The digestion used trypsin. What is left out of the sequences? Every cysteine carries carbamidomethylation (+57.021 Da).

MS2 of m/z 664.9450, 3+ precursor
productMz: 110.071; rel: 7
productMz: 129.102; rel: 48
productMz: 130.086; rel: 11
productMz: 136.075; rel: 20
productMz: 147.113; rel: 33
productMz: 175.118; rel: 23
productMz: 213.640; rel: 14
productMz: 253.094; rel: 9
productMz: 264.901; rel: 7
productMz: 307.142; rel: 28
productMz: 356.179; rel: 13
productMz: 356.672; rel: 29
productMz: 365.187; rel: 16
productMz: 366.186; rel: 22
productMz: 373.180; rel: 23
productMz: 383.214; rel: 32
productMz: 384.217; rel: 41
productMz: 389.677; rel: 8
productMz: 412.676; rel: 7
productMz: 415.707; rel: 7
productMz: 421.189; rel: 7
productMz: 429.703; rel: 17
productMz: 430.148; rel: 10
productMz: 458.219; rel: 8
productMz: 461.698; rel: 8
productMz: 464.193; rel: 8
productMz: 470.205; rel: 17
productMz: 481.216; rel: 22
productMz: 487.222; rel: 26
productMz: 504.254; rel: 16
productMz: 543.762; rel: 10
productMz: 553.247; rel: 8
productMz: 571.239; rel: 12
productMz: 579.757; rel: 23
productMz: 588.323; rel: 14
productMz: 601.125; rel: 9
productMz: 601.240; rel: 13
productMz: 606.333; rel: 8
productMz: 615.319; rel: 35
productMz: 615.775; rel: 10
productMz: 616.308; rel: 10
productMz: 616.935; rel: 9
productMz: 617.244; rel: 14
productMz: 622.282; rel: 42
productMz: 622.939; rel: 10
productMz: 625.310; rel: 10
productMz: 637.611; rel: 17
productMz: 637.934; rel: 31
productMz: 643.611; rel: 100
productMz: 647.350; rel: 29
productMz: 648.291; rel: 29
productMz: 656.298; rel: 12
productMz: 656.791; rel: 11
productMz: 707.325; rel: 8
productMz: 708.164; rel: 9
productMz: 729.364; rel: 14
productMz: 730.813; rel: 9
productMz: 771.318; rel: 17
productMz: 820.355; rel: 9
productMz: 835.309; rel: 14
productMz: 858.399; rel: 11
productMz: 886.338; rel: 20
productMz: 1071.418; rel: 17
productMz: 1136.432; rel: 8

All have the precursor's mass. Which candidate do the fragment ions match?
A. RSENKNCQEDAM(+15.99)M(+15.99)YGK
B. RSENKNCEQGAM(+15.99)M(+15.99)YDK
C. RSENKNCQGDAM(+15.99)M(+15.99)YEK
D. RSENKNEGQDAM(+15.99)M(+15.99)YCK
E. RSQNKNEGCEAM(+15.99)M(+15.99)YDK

D. Number of matched b and y ions: 6 for A, 6 for B, 6 for C, 14 for D and 1 for E.

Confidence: 99%
Identified fragments: 129.102 is y1-18, 130.086 is y1-17, 136.075 is immonium Y, 147.113 is y1, 307.142 is y2, 356.179 is b6-18^2, 356.672 is b6-17^2, 365.187 is b6^2, 373.180 is b3, 421.189 is b7-17^2, 429.703 is b7^2, 458.219 is b8^2, 470.205 is y3, 487.222 is b4, 571.239 is b10-17^2, 579.757 is b10^2, 615.319 is b5, 617.244 is y4, 643.611 is p-64^3, 729.364 is b6, 771.318 is y6-64, 835.309 is y6, 858.399 is b7, 886.338 is y7-64, 1071.418 is y9-64